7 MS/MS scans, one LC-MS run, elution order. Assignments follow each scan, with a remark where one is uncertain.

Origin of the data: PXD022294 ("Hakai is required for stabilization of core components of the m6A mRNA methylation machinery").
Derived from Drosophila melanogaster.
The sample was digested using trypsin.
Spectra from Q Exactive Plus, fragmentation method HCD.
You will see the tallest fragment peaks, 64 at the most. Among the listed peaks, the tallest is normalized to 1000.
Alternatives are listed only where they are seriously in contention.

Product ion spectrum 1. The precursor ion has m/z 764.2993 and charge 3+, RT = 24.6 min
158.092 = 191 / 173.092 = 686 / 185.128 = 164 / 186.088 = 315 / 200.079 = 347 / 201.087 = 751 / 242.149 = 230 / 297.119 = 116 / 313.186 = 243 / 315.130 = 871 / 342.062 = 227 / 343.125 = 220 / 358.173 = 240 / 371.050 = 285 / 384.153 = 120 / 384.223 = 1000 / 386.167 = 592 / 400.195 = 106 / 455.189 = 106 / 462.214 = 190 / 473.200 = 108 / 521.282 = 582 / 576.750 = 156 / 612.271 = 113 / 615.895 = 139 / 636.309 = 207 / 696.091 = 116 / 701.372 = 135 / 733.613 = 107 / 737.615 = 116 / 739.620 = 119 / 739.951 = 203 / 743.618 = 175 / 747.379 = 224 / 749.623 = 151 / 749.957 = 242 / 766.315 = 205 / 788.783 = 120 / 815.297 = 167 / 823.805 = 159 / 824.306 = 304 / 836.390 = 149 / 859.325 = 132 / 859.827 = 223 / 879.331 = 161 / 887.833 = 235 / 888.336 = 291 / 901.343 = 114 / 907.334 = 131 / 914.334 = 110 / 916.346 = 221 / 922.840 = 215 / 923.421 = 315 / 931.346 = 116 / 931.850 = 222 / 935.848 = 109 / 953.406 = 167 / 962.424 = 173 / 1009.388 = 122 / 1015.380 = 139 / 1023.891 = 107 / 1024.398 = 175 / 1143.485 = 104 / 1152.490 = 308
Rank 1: unassigned

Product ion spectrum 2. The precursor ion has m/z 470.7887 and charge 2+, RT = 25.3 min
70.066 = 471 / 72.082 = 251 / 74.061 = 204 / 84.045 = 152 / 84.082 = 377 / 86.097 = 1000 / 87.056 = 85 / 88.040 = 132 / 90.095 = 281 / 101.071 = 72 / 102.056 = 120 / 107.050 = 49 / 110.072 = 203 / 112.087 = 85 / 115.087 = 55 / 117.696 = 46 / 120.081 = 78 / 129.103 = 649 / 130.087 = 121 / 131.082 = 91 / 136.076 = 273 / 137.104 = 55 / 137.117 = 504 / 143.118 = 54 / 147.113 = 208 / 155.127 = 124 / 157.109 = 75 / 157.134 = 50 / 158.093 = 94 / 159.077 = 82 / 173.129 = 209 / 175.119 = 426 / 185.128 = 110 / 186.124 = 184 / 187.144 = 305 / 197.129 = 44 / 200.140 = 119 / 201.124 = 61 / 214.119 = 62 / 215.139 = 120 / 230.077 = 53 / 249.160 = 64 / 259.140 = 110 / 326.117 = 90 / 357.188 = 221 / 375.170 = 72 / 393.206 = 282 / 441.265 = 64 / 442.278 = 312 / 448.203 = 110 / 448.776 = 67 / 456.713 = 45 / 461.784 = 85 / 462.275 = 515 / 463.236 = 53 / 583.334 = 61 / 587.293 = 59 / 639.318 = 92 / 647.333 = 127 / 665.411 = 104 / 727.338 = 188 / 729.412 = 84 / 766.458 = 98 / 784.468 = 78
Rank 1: RLNAPITR - about even
Marked peaks:
* 70.066 = Imm-P
* 74.061 = Imm-T
* 86.097 = Imm-L/I
* 87.056 = Imm-N
* 112.087 = Imm-R-NH3
* 157.109 = y1-H2O
* 158.093 = y1-NH3
* 175.119 = y1
* 259.140 = y2-NH3
* 461.784 = parent-H2O++
* 462.275 = parent-NH3++
* 665.411 = b6
* 766.458 = b7
* 784.468 = y7

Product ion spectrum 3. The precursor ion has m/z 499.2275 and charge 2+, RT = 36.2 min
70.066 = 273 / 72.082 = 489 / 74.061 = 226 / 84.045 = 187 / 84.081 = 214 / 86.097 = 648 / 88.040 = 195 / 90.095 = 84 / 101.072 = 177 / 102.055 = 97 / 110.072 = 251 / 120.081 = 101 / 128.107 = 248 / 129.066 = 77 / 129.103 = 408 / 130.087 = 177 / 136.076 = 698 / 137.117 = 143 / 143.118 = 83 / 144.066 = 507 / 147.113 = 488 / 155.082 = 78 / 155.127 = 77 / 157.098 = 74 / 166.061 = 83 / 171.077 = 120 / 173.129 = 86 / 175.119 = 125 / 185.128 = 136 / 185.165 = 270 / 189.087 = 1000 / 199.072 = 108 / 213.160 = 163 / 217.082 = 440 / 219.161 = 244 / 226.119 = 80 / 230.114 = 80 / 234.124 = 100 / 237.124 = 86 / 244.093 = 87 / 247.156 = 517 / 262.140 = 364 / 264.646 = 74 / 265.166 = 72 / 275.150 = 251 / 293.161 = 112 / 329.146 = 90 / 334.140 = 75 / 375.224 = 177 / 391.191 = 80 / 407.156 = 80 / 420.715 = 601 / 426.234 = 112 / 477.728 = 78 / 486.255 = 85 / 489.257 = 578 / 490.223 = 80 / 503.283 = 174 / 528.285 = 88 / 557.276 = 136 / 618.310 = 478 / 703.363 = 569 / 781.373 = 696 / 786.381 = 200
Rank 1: DTYDQLDK - almost certain
Precursor mass error: +0.4 ppm
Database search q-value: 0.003
Residues the ladder does not order: D1-T2
Marked peaks:
* 74.061 = Imm-T
* 84.045 = Imm-Q-NH3
* 84.081 = Imm-K-NH3
* 86.097 = Imm-L/I
* 88.040 = a1
* 101.072 = Imm-Q
* 129.103 = y1-H2O
* 130.087 = y1-NH3
* 136.076 = Imm-Y
* 147.113 = y1
* 189.087 = a2
* 199.072 = b2-H2O
* 217.082 = b2
* 262.140 = y2
* 375.224 = y3
* 391.191 = y6++
* 407.156 = int(YDQ)
* 486.255 = y4-NH3
* 490.223 = parent-H2O++
* 503.283 = y4
* 618.310 = y5
* 781.373 = y6

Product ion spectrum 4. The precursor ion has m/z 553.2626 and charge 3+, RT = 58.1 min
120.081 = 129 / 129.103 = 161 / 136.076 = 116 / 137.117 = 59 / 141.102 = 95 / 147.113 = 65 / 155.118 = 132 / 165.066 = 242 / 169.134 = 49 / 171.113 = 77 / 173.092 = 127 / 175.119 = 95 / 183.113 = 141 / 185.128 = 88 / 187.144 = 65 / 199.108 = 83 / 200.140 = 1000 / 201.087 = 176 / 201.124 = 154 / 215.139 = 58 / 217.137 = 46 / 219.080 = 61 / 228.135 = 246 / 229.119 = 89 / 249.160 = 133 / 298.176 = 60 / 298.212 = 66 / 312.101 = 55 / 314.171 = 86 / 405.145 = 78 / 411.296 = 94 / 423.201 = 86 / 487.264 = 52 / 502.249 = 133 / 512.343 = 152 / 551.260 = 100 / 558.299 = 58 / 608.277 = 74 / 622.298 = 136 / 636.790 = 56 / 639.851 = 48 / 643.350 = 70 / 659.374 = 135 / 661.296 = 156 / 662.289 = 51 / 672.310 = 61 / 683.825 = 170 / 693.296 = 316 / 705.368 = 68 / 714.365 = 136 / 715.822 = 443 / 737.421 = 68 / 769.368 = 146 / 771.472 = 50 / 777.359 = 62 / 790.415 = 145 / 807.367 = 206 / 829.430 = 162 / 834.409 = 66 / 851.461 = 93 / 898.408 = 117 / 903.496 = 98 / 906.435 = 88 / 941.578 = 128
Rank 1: no peptide assigned

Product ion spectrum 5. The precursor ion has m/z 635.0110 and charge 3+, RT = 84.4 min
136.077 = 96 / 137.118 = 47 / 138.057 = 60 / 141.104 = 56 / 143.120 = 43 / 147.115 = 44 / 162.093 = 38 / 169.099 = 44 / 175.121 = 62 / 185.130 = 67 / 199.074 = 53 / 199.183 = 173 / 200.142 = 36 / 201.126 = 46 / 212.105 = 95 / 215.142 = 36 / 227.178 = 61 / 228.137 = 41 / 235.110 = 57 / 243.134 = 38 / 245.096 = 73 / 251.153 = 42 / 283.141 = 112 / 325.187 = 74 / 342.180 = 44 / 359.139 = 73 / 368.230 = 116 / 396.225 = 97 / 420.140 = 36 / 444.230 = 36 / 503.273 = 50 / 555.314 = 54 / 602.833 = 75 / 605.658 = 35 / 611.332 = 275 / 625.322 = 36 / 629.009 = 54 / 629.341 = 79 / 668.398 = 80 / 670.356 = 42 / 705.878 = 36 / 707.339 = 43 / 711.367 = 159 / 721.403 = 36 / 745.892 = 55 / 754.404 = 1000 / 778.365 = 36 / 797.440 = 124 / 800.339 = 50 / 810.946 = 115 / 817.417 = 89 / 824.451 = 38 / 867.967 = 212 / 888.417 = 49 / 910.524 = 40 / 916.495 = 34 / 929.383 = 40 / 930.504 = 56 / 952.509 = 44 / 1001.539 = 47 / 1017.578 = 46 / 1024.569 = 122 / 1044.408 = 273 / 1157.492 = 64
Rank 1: APNLPAHLAEQLTESRR - highly likely
Precursor mass error: +2.1 ppm
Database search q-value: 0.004
Residues the ladder does not order: H7-R16
Marked peaks:
* 141.104 = a2
* 169.099 = b2
* 175.121 = y1
* 283.141 = b3
* 325.187 = int(PNL)
* 368.230 = a4
* 396.225 = b4
* 611.332 = y16+++
* 629.009 = parent-H2O+++
* 629.341 = parent-NH3+++
* 670.356 = y11++
* 705.878 = y12++
* 745.892 = y13-NH3++
* 754.404 = y13++
* 810.946 = y14++
* 867.967 = y15++
* 916.495 = y16++

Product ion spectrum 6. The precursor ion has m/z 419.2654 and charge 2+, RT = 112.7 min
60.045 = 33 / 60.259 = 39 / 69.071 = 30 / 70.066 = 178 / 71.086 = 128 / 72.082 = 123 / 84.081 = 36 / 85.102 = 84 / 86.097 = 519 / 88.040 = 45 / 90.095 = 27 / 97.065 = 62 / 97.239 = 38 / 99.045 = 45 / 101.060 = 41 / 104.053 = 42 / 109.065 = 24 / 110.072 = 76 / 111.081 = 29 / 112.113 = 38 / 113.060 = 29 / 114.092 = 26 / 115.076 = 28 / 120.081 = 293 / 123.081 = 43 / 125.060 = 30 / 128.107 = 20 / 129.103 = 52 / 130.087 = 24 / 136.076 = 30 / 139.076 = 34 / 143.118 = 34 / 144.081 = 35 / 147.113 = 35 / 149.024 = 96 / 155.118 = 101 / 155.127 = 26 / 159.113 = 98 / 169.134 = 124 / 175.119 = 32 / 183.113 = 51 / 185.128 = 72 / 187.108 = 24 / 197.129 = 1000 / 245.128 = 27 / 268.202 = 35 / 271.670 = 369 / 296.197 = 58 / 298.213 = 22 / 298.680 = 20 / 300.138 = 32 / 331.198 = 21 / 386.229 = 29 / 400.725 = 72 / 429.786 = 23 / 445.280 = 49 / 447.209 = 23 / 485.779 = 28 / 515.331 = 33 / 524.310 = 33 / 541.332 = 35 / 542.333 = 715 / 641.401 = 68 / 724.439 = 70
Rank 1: no reliable match

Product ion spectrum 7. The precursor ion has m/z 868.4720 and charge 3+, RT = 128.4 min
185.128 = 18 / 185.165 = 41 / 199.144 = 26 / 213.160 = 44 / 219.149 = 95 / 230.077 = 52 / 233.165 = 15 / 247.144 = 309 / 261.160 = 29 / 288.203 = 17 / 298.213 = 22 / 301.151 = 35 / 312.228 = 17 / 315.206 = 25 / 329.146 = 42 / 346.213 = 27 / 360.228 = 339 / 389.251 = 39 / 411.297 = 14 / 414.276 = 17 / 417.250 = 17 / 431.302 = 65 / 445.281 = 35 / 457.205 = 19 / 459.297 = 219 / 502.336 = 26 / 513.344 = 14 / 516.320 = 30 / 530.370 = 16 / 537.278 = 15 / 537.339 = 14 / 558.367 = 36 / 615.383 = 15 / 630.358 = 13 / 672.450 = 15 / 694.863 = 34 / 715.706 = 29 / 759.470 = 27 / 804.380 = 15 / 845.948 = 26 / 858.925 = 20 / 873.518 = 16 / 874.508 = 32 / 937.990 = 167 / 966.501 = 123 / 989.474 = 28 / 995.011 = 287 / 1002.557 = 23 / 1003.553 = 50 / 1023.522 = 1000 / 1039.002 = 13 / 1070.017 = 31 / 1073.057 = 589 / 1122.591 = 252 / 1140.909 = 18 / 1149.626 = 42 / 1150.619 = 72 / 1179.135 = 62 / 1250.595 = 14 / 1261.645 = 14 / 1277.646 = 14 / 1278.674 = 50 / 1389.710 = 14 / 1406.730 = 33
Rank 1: VFIVVGGGPSGAVAVETIRQEGFTGR - highly likely
Precursor mass error: +2.9 ppm
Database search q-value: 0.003
Residues the ladder does not order: V1-F2, P9-S10, G11-E21, G22-R26
Marked peaks:
* 185.165 = int(IV-CO)
* 199.144 = int(VV)
* 213.160 = int(IV)
* 219.149 = a2
* 233.165 = int(FI-CO)
* 247.144 = b2
* 261.160 = int(FI)
* 312.228 = int(IVV)
* 360.228 = b3
* 431.302 = a4
* 459.297 = b4
* 530.370 = a5
* 537.278 = y5
* 558.367 = b5
* 615.383 = b6
* 845.948 = y16++
* 937.990 = y18++
* 966.501 = y19++
* 995.011 = y20++
* 1023.522 = y21++
* 1073.057 = y22++
* 1122.591 = y23++
* 1179.135 = y24++